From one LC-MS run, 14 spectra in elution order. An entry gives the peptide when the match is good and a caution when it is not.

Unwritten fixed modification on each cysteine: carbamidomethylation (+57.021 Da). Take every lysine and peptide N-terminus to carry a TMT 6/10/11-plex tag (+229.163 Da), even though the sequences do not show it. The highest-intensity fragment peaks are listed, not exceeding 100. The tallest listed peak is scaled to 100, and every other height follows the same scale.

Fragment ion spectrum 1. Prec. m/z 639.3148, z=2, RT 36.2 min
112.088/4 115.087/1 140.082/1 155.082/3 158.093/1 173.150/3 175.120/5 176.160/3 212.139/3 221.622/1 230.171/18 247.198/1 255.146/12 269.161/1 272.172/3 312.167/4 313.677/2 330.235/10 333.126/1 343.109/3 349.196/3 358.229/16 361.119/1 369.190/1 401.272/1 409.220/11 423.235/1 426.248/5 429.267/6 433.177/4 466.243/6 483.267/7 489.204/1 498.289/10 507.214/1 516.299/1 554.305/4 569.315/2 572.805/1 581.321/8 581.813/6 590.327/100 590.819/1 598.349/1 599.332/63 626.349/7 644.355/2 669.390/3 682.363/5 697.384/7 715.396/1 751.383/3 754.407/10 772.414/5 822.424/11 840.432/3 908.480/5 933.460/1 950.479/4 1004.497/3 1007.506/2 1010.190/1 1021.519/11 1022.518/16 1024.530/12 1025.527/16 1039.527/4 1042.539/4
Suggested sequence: QAS[Phospho]QAGPGPR
Confidence: 0.99
Peak identities: y1 175.120 | y2 272.172 | y4 426.248 | y5 483.267 | y6 554.305 | y7 682.363 | b1 358.229 | b2 429.267 | y1-NH3 158.093 | y2-NH3 255.146 | y3-NH3 312.167 | y4-NH3 409.220 | y5-NH3 466.243 | y8-H3PO4 751.383 | y9-H3PO4 822.424 | b3-H3PO4 498.289 | b4-H3PO4 626.349 | b5-H3PO4 697.384 | b6-H3PO4 754.407 | b8-H3PO4 908.480 | a1 330.235 | a2 401.272 | prec-H3PO4(2+) 590.327 | internal-GP 155.082 | immonium R-NH3 112.088 | tag ion 230.171

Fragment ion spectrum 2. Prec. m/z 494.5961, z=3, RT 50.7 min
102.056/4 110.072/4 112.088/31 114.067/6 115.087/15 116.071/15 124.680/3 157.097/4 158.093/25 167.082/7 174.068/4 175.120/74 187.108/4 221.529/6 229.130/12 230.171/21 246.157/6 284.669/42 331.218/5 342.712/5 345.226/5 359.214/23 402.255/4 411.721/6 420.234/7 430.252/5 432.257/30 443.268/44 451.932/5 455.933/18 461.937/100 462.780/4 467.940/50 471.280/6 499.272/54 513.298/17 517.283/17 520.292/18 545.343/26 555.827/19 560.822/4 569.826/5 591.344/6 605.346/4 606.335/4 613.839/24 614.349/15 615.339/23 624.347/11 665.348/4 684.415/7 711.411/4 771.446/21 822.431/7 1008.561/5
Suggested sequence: EAS[Phospho]PSRLSVAR
Confidence: 0.98
Peak identities: y1 175.120 | y2 246.157 | y3 345.226 | y4 432.257 | y5 545.343 | y8(2+) 443.268 | b1 359.214 | b2 430.252 | y1-NH3 158.093 | y2-NH3 229.130 | y6-NH3 684.415 | y6-NH3(2+) 342.712 | y7-NH3 771.446 | y10-H3PO4(2+) 513.298 | b3-H3PO4 499.272 | b6-H3PO4(2+) 420.234 | b8-H3PO4(2+) 520.292 | b9-H3PO4(2+) 569.826 | b10-H3PO4(2+) 605.346 | a1 331.218 | a2 402.255 | prec-H3PO4(3+) 461.937 | internal-SV 187.108 | immonium E 102.056 | immonium R-NH3 112.088 | tag ion 230.171

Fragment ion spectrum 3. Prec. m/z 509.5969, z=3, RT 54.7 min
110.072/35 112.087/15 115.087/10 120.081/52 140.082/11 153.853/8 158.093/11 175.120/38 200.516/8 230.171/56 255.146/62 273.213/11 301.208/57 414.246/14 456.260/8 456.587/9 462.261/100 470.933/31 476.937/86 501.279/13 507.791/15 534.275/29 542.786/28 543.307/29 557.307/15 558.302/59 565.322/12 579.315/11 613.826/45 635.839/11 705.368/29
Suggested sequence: APTS[Phospho]RFGSAAPR
Confidence: 0.60
Other contenders: APT[Phospho]SRFGSAAPR, probability 0.40
Positional isomers that this scan does not fully resolve.
Peak identities for the leading candidate: y1 175.120 | y4 414.246 | y5 501.279 | y6 558.302 | y7 705.368 | b1 301.208 | y1-NH3 158.093 | y2-NH3 255.146 | b10-H3PO4(2+) 579.315 | a1 273.213 | prec-H3PO4(3+) 476.937 | immonium R-NH3 112.087 | immonium F 120.081 | tag ion 230.171

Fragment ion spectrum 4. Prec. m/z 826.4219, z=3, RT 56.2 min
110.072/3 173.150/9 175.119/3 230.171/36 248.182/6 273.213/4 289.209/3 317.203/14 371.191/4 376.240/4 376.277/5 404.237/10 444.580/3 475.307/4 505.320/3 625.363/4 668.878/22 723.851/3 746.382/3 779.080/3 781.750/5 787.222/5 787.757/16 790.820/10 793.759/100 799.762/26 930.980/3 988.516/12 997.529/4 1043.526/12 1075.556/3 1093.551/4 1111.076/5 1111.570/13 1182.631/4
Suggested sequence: SSPSTGS[Phospho]LDSGNESKEK
Confidence: 0.60
Other contenders: SSPS[Phospho]TGSLDSGNESKEK, probability 0.20; SSPST[Phospho]GSLDSGNESKEK, probability 0.10; SS[Phospho]PSTGSLDSGNESKEK, probability 0.05
Positional isomers that this scan does not fully resolve.
Peak identities for the leading candidate: y1 376.277 | y2 505.320 | y4(2+) 475.307 | y7(2+) 625.363 | y8(2+) 668.878 | b1 317.203 | b2 404.237 | y15-H3PO4(2+) 988.516 | b9-H3PO4 1043.526 | a1 289.209 | a2 376.240 | prec-H3PO4(3+) 793.759 | tag ion 230.171

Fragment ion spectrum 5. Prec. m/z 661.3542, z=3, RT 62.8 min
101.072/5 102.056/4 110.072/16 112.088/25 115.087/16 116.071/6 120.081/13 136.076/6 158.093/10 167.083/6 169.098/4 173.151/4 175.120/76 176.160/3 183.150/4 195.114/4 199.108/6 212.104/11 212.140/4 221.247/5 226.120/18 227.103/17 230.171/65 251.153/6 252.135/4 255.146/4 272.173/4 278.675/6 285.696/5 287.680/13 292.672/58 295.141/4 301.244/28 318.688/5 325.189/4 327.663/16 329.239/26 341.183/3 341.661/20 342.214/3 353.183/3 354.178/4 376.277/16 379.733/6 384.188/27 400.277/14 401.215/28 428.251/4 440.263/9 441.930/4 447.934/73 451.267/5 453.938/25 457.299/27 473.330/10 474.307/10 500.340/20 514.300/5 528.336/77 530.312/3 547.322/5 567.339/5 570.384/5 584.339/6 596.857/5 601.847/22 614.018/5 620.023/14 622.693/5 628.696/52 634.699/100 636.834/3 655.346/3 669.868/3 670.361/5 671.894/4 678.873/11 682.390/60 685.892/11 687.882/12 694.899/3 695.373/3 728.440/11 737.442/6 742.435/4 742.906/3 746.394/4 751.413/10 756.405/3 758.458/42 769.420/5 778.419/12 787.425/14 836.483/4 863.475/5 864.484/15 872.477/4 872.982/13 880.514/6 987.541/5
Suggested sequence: VAGAPPGTPRS[Phospho]PALPER
Confidence: 0.98
Peak identities: y1 175.120 | y3 401.215 | y4 514.300 | y6 682.390 | b1 329.239 | b2 400.277 | b3 457.299 | b4 528.336 | b8 880.514 | b10(2+) 567.339 | y1-NH3 158.093 | y3-NH3 384.188 | y7-H3PO4 751.413 | y13-H3PO4(2+) 678.873 | y15-H3PO4(2+) 742.906 | y16-H3PO4(2+) 778.419 | b11-H3PO4(2+) 601.847 | b13-H3PO4(2+) 685.892 | b14-H3PO4(2+) 742.435 | a1 301.244 | a4 500.340 | prec-H3PO4(3+) 628.696 | prec-H2O(3+) 655.346 | internal-GAP 226.120 | internal-PPG 252.135 | internal-PPGT 353.183 | immonium E 102.056 | immonium R-NH3 112.088 | tag ion 230.171

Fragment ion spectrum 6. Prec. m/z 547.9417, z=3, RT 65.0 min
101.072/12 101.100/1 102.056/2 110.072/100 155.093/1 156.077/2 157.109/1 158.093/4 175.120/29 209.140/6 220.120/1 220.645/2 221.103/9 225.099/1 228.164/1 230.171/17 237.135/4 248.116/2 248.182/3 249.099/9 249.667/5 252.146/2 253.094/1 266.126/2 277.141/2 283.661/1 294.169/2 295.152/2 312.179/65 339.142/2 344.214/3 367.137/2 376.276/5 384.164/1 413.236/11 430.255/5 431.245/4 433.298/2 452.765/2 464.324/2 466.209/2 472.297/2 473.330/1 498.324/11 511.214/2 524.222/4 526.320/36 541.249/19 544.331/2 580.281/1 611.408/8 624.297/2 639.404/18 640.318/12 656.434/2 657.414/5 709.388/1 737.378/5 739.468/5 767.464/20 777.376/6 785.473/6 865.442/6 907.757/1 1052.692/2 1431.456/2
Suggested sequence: GGS[Phospho]LLQHVGGDHR
Confidence: 0.99
Peak identities: y1 175.120 | y2 312.179 | y5 541.249 | y6 640.318 | y7 777.376 | b2 344.214 | b3 511.214 | b4 624.297 | b5 737.378 | b6 865.442 | y1-H2O 157.109 | y1-NH3 158.093 | y2-H2O 294.169 | y2-NH3 295.152 | y5-NH3 524.222 | b3-H3PO4 413.236 | b4-H3PO4 526.320 | b5-H3PO4 639.404 | b6-H3PO4 767.464 | b7-H3PO4(2+) 452.765 | a5 709.388 | internal-HV-CO 209.140 | internal-DH-CO 225.099 | internal-HV 237.135 | internal-DH 253.094 | internal-QH 266.126 | internal-GGDH 367.137 | immonium Q 101.072 | immonium H 110.072 | tag ion 230.171

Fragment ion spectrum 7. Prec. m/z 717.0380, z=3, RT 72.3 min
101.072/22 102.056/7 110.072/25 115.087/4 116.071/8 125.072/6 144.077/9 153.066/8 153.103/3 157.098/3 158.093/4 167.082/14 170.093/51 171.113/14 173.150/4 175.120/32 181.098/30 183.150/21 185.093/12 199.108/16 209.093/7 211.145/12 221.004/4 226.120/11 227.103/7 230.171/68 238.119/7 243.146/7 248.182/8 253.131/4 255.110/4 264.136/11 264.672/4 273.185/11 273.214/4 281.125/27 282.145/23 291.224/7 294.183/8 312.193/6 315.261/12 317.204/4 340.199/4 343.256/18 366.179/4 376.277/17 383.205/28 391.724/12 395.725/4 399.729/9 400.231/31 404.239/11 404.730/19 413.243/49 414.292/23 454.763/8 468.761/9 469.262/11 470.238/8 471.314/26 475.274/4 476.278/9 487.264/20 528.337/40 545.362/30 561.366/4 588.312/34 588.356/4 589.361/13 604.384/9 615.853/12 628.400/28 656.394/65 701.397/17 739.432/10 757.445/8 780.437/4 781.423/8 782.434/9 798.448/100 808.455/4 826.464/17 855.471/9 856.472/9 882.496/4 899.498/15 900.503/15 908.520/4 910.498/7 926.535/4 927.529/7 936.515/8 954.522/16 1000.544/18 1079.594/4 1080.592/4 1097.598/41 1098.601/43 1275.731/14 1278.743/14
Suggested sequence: LAGGQTS[Phospho]QPTTPLTSPQR
Confidence: 0.95
Peak identities: y1 175.120 | y3 400.231 | y4 487.264 | y5 588.312 | y6 701.397 | y7 798.448 | y7(2+) 399.729 | y8 899.498 | y9 1000.544 | y10 1097.598 | b1 343.256 | b2 414.292 | b3 471.314 | b4 528.337 | b5 656.394 | b6 757.445 | y1-NH3 158.093 | y3-NH3 383.205 | y4-NH3 470.238 | y7-H2O 780.437 | y7-NH3 781.423 | y10-H2O 1079.594 | b6-H2O 739.432 | b7-H3PO4 826.464 | b8-H3PO4 954.522 | a1 315.261 | a5 628.400 | internal-TPL-H2O 294.183 | internal-TPL 312.193 | internal-TTPL 413.243 | immonium Q 101.072 | tag ion 230.171 | y8 iso1 900.503 | y10-H2O iso1 1080.592 | y10 iso1 1098.601

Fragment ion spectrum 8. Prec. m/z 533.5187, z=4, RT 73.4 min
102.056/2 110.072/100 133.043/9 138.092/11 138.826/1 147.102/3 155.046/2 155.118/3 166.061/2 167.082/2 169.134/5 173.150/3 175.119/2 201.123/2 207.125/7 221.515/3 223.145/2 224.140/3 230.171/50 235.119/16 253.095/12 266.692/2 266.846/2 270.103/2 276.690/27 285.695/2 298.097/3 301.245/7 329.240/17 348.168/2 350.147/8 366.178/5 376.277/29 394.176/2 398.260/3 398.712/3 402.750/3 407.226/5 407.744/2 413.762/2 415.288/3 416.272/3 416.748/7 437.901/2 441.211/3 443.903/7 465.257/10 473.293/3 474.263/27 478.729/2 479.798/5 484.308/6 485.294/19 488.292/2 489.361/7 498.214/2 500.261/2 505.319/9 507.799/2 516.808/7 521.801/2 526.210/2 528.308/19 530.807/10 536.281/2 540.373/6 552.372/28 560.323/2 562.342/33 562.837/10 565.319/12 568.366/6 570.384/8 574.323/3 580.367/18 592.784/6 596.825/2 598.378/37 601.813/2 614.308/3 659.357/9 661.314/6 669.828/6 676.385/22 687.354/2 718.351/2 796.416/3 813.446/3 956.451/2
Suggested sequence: VSS[Phospho]IPHDLCHNGEK
Confidence: 0.95
Other contenders: VS[Phospho]SIPHDLCHNGEK, probability 0.05
Positional isomers that this scan does not fully resolve.
Peak identities for the leading candidate: y1 376.277 | y2 505.319 | y3 562.342 | y4 676.385 | y5 813.446 | y5(2+) 407.226 | y9(2+) 669.828 | y10(2+) 718.351 | b1 329.240 | b2 416.272 | y2-NH3 488.292 | y4-NH3 659.357 | y5-NH3 796.416 | y5-NH3(2+) 398.712 | y6-NH3 956.451 | y6-NH3(2+) 478.729 | y8-NH3(2+) 592.784 | y9-NH3(2+) 661.314 | b2-H2O 398.260 | b3-H3PO4 485.294 | b4-H3PO4 598.378 | b6-H3PO4(2+) 416.748 | b7-H3PO4(2+) 474.263 | b8-H3PO4(2+) 530.807 | a1 301.245 | internal-PH-CO 207.125 | internal-PH 235.119 | internal-HD 253.095 | internal-CH-CO 270.103 | internal-CH 298.097 | internal-PHD 350.147 | internal-HDL 366.178 | internal-HDLC 526.210 | immonium E 102.056 | immonium H 110.072 | immonium C(cam) 133.043 | tag ion 230.171

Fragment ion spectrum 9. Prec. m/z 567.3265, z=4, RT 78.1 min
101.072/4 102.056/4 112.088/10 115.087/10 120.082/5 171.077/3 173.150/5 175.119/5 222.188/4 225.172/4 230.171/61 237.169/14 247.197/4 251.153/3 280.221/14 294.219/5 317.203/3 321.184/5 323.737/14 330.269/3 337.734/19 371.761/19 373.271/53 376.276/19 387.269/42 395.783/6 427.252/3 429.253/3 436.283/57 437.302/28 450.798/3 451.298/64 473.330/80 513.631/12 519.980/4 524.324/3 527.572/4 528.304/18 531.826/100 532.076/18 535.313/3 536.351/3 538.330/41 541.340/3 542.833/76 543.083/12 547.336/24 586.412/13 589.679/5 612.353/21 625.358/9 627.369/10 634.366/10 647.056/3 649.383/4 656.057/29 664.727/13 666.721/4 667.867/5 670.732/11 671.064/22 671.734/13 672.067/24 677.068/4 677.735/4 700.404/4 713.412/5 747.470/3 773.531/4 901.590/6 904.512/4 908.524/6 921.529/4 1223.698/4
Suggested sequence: KSVQPTS[Phospho]EERIPK
Confidence: 0.65
Other contenders: KSVQPT[Phospho]SEERIPK, probability 0.30
Positional isomers that this scan does not fully resolve.
Peak identities for the leading candidate: y1 376.276 | y2 473.330 | y2(2+) 237.169 | y3 586.412 | y4(2+) 371.761 | y5(2+) 436.283 | b1(2+) 294.219 | b2(2+) 337.734 | b3 773.531 | b3(2+) 387.269 | b4 901.590 | b4(2+) 451.298 | y7-H3PO4(2+) 535.313 | y9-H3PO4(2+) 634.366 | b6-H2O(2+) 541.340 | b8-H3PO4(2+) 649.383 | prec-H3PO4(4+) 542.833 | immonium Q 101.072 | immonium E 102.056 | immonium R-NH3 112.088 | tag ion 230.171 | prec-H3PO4(4+) iso1 543.083

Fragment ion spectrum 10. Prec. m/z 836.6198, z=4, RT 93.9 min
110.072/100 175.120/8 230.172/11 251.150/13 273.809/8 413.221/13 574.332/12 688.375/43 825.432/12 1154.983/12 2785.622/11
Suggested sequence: S[Phospho]HSANDSEEFFREDDSGADLHNATNLR
Confidence: 0.30
Other contenders: SHS[Phospho]ANDSEEFFREDDSGADLHNATNLR, probability 0.10; SHSANDS[Phospho]EEFFREDDSGADLHNATNLR, probability 0.10; SHSANDSEEFFREDDS[Phospho]GADLHNATNLR, probability 0.05
Positional isomers that this scan does not fully resolve.
Peak identities for the leading candidate: y1 175.120 | y5 574.332 | y6 688.375 | y7 825.432 | y7(2+) 413.221 | internal-LH 251.150 | immonium H 110.072 | tag ion 230.172

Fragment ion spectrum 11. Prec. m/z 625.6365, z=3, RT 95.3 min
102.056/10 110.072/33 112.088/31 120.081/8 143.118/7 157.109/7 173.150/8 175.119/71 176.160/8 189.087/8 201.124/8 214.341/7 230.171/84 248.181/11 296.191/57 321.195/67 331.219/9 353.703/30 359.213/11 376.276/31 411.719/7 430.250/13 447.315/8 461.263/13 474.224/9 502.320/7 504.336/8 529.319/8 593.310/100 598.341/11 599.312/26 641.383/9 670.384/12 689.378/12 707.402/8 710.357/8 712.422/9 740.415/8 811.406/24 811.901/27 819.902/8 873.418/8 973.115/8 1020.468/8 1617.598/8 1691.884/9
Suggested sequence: EAVS[Phospho]AASEDDIFRR
Confidence: 0.95
Peak identities: y1 175.119 | y2 331.219 | y4(2+) 296.191 | y5(2+) 353.703 | b1 359.213 | b2 430.250 | b3 529.319 | y1-H2O 157.109 | y3-NH3 461.263 | y5-NH3 689.378 | y8-NH3 1020.468 | b4-H3PO4 598.341 | b6-H3PO4 740.415 | immonium E 102.056 | immonium R-NH3 112.088 | immonium F 120.081 | tag ion 230.171

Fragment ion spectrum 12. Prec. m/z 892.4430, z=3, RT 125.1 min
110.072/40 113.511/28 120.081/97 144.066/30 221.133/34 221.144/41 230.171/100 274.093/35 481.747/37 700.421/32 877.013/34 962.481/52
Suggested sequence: IQTQM[Oxidation]DVVNAFQSGSS[Phospho]IQGALR
Confidence: 0.20
Other contenders: IQTQM[Oxidation]DVVNAFQS[Phospho]GSSIQGALR, probability 0.20; IQTQM[Oxidation]DVVNAFQSGS[Phospho]SIQGALR, probability 0.20
Positional isomers that this scan does not fully resolve.
Peak identities for the leading candidate: b4 700.421 | b6 962.481 | immonium F 120.081 | tag ion 230.171

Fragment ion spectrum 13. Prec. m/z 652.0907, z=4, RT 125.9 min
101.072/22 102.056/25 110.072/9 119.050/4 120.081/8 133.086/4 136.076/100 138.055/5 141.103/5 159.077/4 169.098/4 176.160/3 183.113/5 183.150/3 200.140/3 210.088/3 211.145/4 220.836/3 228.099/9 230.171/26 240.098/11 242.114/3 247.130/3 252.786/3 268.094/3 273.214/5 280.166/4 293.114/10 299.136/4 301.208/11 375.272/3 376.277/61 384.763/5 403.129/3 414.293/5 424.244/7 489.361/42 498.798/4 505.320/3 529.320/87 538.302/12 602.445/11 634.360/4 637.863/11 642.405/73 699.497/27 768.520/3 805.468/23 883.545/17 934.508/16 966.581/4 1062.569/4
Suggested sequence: AIDIYEQVGTSAM[Oxidation]DS[Phospho]PLLK
Confidence: 0.99
Peak identities: y1 376.277 | y2 489.361 | y3 602.445 | y4 699.497 | b1 301.208 | b2 414.293 | b3 529.320 | b4 642.405 | b5 805.468 | b6 934.508 | b7 1062.569 | y5-H3PO4 768.520 | y5-H3PO4(2+) 384.763 | y6-H3PO4 883.545 | a1 273.214 | internal-GT 159.077 | internal-PL-CO 183.150 | internal-PL 211.145 | internal-YE 293.114 | immonium Q 101.072 | immonium E 102.056 | immonium Y 136.076 | tag ion 230.171

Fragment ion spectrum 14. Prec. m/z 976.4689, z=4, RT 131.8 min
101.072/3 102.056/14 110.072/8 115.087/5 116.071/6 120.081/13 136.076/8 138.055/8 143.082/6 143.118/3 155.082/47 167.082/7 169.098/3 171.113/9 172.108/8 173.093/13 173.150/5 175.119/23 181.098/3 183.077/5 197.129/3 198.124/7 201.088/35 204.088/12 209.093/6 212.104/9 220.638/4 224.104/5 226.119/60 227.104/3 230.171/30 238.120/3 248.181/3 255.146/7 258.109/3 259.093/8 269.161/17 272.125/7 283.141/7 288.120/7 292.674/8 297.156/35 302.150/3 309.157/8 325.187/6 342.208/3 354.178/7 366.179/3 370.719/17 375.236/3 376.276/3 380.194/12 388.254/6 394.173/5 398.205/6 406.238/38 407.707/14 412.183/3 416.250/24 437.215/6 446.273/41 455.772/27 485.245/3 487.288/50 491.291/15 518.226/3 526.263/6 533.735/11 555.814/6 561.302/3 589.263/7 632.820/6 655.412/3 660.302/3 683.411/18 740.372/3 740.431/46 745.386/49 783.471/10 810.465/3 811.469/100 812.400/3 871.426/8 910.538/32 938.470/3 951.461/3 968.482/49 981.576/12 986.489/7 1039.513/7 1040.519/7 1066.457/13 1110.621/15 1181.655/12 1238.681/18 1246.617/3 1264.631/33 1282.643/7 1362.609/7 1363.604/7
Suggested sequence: WAPVGAVAEAGPGAATFSEAAAAEEPGAAPGS[Phospho]PSDATVR
Confidence: 0.99
Peak identities: y1 175.119 | y3 375.236 | y4 446.273 | y5 561.302 | y7 745.386 | y10 1066.457 | y10(2+) 533.735 | y14 1362.609 | b1 416.250 | b2 487.288 | b4 683.411 | b5 740.431 | b6 811.469 | b7 910.538 | b8 981.576 | b9 1110.621 | b10 1181.655 | b11 1238.681 | y8-H3PO4(2+) 407.707 | y9-H3PO4 871.426 | y10-H3PO4 968.482 | y11-H3PO4 1039.513 | y14-H3PO4 1264.631 | y14-H3PO4(2+) 632.820 | a1 388.254 | a4 655.412 | a6 783.471 | internal-AA-CO 115.087 | internal-AA 143.082 | internal-AV-CO 143.118 | internal-GP 155.082 | internal-AP 169.098 | internal-AV 171.113 | internal-AT 173.093 | internal-AE-H2O 183.077 | internal-PV 197.129 | internal-AE 201.088 | internal-EP-H2O 209.093 | internal-GPG 212.104 | internal-AGP 226.119 | internal-EP 227.104 | internal-EAG 258.109 | internal-EE 259.093 | internal-AEA 272.125 | internal-AGPG 283.141 | internal-SEA 288.120 | internal-PGAA 297.156 | internal-APVG 325.187 | internal-PGAAT 398.205 | immonium E 102.056 | immonium F 120.081 | tag ion 230.171 | y11-H3PO4 iso1 1040.519 | y14 iso1 1363.604

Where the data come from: Source organism: Mus musculus. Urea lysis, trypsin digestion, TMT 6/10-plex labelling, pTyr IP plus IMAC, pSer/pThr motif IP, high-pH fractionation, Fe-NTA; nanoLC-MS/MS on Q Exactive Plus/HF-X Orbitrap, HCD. Proteolytic enzyme: trypsin. Fragmentation type: HCD.